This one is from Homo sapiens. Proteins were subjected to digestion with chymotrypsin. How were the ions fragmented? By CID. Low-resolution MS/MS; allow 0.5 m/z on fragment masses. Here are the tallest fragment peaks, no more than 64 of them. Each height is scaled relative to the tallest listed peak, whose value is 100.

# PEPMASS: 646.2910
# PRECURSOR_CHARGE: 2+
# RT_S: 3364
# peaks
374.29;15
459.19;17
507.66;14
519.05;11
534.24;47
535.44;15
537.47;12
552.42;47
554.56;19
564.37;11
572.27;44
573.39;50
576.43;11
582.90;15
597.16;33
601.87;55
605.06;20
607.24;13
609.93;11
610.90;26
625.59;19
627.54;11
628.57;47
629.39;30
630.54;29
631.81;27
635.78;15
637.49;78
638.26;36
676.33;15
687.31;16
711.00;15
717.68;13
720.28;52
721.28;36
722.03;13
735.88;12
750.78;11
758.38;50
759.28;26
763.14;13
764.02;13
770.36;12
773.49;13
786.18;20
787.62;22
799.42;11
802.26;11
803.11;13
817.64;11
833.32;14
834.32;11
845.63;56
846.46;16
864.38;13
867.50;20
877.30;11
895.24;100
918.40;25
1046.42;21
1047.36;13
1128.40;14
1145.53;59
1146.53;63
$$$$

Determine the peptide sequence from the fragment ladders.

Charge 2+ and m/z 646.2910 put the neutral mass of the precursor at 1290.567 Da.

The y ions, taken from the C-terminus, build up from water plus a proton (19.018):
y? 374.29: +355.27 = a gap of unknown composition
y? 534.24: +159.95 = C(+57.02)
y? 720.28: +186.04 = a gap consistent with W, or A + D, or E + G, or S + V
y? 833.32: +113.04 = L/I
The last y ion falls 458.25 short of MH+, which corresponds to a gap of unknown composition

Starting from a proton (1.007), the b series reads from the N-terminus:
b? 459.19: +458.18 = a gap of unknown composition
b? 572.27: +113.08 = L/I
b? 687.31: +115.04 = D
b? 758.38: +71.07 = A
b? 918.40: +160.02 = C(+57.02)
b? 1046.42: +128.02 = K/Q
b? 1145.53: +99.11 = V
How far from the last b ion to MH+ minus water? 128.03 = K/Q

Combined: (458.18 Da)LDAC[+57.0215](K/Q)V(K/Q). These steps give only the mass of each gap. Read L as L or I.

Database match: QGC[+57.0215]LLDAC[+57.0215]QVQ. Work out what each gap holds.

The gap of 458.18 is QGC[+57.0215]L, calculated 458.195.
Total: 1290.570 Da calculated, 1290.567 Da from the precursor.

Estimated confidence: 99%
Matched peaks:
374.29  y3
459.19  b4
534.24  y4
572.27  b5
637.49  p-H2O++
687.31  b6
720.28  y6
758.38  b7
759.28  b7 iso1
833.32  y7
918.40  b8
1046.42  b9
1047.36  b9 iso1
1145.53  b10